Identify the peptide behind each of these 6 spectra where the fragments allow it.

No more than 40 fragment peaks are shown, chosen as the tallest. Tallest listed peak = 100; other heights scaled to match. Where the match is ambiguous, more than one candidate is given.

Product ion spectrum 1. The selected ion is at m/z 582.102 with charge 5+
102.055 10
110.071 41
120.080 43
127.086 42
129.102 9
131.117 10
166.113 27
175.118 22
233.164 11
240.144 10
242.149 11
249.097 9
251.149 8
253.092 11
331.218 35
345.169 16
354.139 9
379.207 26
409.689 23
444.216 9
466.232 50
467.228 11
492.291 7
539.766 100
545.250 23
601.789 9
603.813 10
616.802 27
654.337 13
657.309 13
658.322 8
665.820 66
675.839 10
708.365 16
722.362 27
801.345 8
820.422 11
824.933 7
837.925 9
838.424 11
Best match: LQHLENELTHDIITK[+43.0058]FLENEDRR
Estimated confidence: 25%
Other contenders: [+43.0058]-LQHLENELTHDIITKFLENEDRR (5%)
Interpreted peaks (best match):
539.77  y8++
665.82  b11++
466.23  y7++
120.08  F immonium
110.07  H immonium
331.22  y2
166.11  y2++
722.36  b12++
616.80  y9-NH3++
379.21  b3
409.69  y6++
175.12  y1
345.17  y5++
657.31  b11-NH3++
253.09  int HD
820.42  b14-H2O++
838.42  y13-NH3++ isotope
242.15  b2
102.06  E immonium
675.84  y10++
837.93  y13-NH3++
444.22  b11+++
354.14  int THD
801.35  y6-NH3
251.15  int HL
492.29  b4

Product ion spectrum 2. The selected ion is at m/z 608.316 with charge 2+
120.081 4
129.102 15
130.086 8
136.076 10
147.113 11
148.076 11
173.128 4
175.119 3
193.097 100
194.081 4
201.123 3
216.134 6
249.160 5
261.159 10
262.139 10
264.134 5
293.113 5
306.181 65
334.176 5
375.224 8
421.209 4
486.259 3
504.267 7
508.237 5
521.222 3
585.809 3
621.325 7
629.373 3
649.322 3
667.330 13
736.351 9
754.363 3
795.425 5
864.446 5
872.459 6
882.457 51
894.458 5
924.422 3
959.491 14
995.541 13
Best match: [+57.0215]-YISKYELDK
Estimated confidence: 85%
Share of listed intensity explained: 79%
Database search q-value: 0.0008
Interpreted peaks:
193.10  a1
306.18  a2
882.46  y7
129.10  y1-H2O
667.33  y5
995.54  y8
147.11  y1
262.14  y2
136.08  Y immonium
375.22  y3
130.09  y1-NH3
504.27  y4
216.13  int SK
334.18  b2
795.43  y6
293.11  int YE
508.24  int SKYE
864.45  y7-H2O
173.13  int IS-CO
421.21  b3
201.12  int IS
521.22  int YELD
486.26  y4-H2O
649.32  y5-H2O

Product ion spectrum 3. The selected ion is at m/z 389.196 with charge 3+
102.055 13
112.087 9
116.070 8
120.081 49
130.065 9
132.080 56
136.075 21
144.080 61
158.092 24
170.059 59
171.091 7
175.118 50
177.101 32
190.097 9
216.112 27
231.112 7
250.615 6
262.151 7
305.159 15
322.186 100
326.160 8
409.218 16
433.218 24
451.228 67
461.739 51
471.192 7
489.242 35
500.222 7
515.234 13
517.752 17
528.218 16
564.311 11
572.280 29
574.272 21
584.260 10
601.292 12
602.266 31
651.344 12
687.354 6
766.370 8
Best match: [+57.0215]-WRDSLEFR
Estimated confidence: 90%
Share of listed intensity explained: 55%
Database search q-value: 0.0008
Interpreted peaks:
322.19  y2
451.23  y3
461.74  y7++
175.12  y1
120.08  F immonium
602.27  b4
216.11  a1
158.09  y1-NH3
433.22  y3-H2O
574.27  a4
305.16  y2-NH3
515.23  b3
102.06  E immonium
651.34  y5
564.31  y4
584.26  b4-H2O
112.09  R-NH3 immonium
766.37  y6

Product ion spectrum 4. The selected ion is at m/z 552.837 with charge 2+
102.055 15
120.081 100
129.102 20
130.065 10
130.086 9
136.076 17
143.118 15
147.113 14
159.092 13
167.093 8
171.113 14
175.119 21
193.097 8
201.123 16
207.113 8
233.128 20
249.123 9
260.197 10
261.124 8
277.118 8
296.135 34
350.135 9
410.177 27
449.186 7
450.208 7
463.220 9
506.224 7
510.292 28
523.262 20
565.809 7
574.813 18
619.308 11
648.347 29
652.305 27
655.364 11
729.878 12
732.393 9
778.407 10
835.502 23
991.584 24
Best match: LGVYE[+57.0215]LLLK
Estimated confidence: 70%
Interpreted peaks:
991.58  y8
129.10  y1-H2O
136.08  Y immonium
143.12  a2
171.11  b2
147.11  y1
619.31  b5
260.20  y2
732.39  b6
463.22  int YE[+57.0215]L
130.09  y1-NH3
506.22  int GVYE[+57.0215]

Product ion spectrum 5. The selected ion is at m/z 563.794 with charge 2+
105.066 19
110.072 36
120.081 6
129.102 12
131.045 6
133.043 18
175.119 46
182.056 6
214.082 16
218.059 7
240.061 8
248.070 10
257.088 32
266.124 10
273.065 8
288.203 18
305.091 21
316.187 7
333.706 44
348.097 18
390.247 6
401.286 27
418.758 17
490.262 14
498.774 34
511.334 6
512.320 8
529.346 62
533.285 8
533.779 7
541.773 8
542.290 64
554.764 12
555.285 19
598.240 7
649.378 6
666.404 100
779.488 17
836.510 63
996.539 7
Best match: [+43.0058]-SC[+57.0215]GLHQLLR
Estimated confidence: 90%
Share of listed intensity explained: 70%
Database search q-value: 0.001
Interpreted peaks:
666.40  y5
836.51  y7
529.35  y4
175.12  y1
333.71  y5++
110.07  H immonium
498.77  y8++
401.29  y3
133.04  C(cam) immonium
348.10  b3
288.20  y2
779.49  y6
418.76  y7++
490.26  y8-NH3++
266.12  int HQ
273.07  b2-H2O
512.32  y4-NH3
996.54  y8
218.06  int C[+57.0215]G
598.24  b5
131.05  b1
390.25  y6++
649.38  y5-NH3
511.33  y4-H2O

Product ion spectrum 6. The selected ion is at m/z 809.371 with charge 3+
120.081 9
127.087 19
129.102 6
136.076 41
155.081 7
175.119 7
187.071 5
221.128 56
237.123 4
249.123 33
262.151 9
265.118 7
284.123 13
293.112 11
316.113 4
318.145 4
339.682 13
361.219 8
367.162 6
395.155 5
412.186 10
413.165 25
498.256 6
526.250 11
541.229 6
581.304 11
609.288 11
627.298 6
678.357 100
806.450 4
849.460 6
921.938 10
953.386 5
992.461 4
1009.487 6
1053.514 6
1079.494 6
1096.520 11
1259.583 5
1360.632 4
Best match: TFYEPGEEITYSC[+57.0215]K[+43.0058]PGYVSR
Estimated confidence: 90%
Share of listed intensity explained: 90%
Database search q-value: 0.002
Interpreted peaks:
678.36  y6
221.13  a2
136.08  Y immonium
249.12  b2
413.17  int EPGE
127.09  int PG-CO
284.12  int EPG
339.68  y6++
526.25  int PGEEI
293.11  int YE
581.30  y5
1096.52  y9
412.19  b3
120.08  F immonium
262.15  y2
361.22  y3
175.12  y1
265.12  int TY
155.08  int PG
1009.49  y8
849.46  y7
627.30  int PGEEIT
1079.49  y9-NH3
541.23  b4
953.39  b8
187.07  int GE
1259.58  y10
318.15  int PGY
316.11  int GEE
1360.63  y11
992.46  y8-NH3
237.12  int TY-CO

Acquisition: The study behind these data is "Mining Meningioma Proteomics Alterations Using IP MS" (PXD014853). The sample was taken from Homo sapiens. Recorded for this sample: material: brain tumor tissue lysate; treatment: immunoprecipitation with anti-ANXA2 antibody; extract: ANXA2 immunoprecipitate, SDS-PAGE separated. Proteins were proteolysed with trypsin. Fragmentation: HCD; instrument: Q Exactive.